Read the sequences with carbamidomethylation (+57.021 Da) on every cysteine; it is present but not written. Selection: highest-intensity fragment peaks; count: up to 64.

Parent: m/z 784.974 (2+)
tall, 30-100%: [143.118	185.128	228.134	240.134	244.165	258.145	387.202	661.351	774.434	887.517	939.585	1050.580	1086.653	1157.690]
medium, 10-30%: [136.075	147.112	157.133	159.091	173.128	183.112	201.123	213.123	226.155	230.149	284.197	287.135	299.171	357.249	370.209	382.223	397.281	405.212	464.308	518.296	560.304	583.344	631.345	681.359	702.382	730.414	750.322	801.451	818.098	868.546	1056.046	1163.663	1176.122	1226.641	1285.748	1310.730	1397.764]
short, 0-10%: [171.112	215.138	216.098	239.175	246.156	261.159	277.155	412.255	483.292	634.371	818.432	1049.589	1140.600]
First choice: LAVQAFADALLVIPK
Conf.: 0.99
Mods: none
Chemical formula: C75H125N17O19
Monoisotopic mass: 1567.9338 Da
Protein match: Chaperonin containing TCP1 subunit 6 (CCT6, Q9VXQ5)
Location: 437-451
Residues whose order the peaks leave open: L1-A2, D8-V12
Fragment ions: 147.112 [y1]; 244.165 [y2]; 357.249 [y3]; 868.546 [y8]; 939.585 [y9]; 1086.653 [y10]; 1157.690 [y11]; 1285.748 [y12]; 185.128 [b2]; 284.197 [b3]; 412.255 [b4]; 483.292 [b5]; 226.155 [y2-H2O]; 634.371 [y12-H2O++]; 157.133 [a2]; 299.171 [int(AVQ)]; 370.209 [int(AVQA)]; 397.281 [int(ALLV)]

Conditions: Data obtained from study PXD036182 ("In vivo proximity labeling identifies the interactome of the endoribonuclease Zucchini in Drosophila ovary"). Source species: Drosophila melanogaster. Sample conditions: material: ovary; genotype: transgenic Zucchini-TurboID; treatment: bait: Zucchini-TurboID; extract: streptavidin-enriched biotinylated peptides. Digested with trypsin. The spectra come from Orbitrap Eclipse, and fragmentation was by HCD.